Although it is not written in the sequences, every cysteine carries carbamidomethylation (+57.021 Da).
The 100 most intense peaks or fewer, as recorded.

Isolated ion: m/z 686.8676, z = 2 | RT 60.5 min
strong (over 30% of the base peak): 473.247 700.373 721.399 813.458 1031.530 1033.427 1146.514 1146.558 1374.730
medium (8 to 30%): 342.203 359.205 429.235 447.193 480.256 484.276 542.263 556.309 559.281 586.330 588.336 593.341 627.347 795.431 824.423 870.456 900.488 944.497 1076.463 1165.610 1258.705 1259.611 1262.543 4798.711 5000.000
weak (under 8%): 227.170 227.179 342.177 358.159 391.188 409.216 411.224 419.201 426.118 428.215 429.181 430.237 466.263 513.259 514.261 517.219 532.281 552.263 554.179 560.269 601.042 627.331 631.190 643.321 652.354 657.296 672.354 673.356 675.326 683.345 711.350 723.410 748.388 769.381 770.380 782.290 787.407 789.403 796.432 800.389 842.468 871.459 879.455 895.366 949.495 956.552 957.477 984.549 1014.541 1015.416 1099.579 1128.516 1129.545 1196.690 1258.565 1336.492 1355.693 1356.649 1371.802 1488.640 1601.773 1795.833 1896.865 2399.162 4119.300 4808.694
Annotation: 359.205 is y3 +PSR, 473.247 is y4 +N, 586.330 is y5 +I, 700.373 is y6 +N, 813.458 is y7 +L, 944.497 is y8 +M, 1031.530 is y9 +S, 1146.558 is y10 +D, 342.203 is b3 +LID, 429.235 is b4 +S, 560.269 is b5 +M, 787.407 is b7 +LN, 900.488 is b8 +I, 342.177 is y3-NH3, 683.345 is y6-NH3, 411.224 is b4-H2O, 542.263 is b5-H2O, 532.281 is a5, 447.193 is internal-IDSM, 430.237 is b4 isotope
Matches:
1. LIDSMLNINPSR (99%)
Molecular formula: C58H101N17O19S | Theoretical neutral mass: 1371.7180 Da | Error: +1.9 ppm | Matched intensity: 39% | Cleavages seen: 8 of 11 | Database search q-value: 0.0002 | Observed mass: 1371.721 Da

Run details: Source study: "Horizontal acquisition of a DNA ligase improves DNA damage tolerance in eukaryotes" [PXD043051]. The sample is from Adineta vaga. Recorded for this sample: material: whole animal soluble protein extract. Cleavage enzyme: trypsin. Acquired on timsTOF Pro.